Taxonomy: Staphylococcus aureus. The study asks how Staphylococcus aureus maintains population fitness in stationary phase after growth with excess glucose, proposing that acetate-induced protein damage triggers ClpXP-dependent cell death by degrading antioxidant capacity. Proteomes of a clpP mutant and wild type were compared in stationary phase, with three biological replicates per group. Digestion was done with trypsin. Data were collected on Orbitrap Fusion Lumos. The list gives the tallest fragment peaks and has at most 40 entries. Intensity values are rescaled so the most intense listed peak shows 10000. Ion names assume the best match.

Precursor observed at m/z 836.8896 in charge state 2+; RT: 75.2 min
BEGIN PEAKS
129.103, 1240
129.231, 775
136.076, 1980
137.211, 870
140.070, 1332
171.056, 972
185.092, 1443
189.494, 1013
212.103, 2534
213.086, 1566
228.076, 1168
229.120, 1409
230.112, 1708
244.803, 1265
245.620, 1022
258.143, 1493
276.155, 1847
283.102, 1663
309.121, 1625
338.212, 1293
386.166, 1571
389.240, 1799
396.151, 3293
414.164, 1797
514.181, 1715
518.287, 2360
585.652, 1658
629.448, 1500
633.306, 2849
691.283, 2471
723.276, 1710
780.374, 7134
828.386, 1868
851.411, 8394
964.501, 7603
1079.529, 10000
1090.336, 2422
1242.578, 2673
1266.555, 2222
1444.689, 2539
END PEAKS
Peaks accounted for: 276.155 (y2) | 389.240 (y3) | 518.287 (y4) | 633.306 (y5) | 780.374 (y6) | 851.411 (y7) | 964.501 (y8) | 1079.529 (y9) | 1242.578 (y10) | 230.112 (b2) | 129.103 (y1-H2O) | 258.143 (y2-H2O) | 212.103 (b2-H2O) | 213.086 (b2-NH3) | 414.164 (b4-NH3) | 828.386 (precursor-NH3^2+) | 229.120 (internal-DL) | 136.076 (Y immonium)
Top candidate: QTNSYDLAFDELEK
Confidence: 0.99
Formula: C73H109N17O28
Theoretical neutral mass: 1671.7628 Da
Precursor mass error: +1.1 ppm
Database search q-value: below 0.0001
Protein's organism: Staphylococcus aureus
Order not shown by the fragments: Q1-T2, N3-S4, E13-K14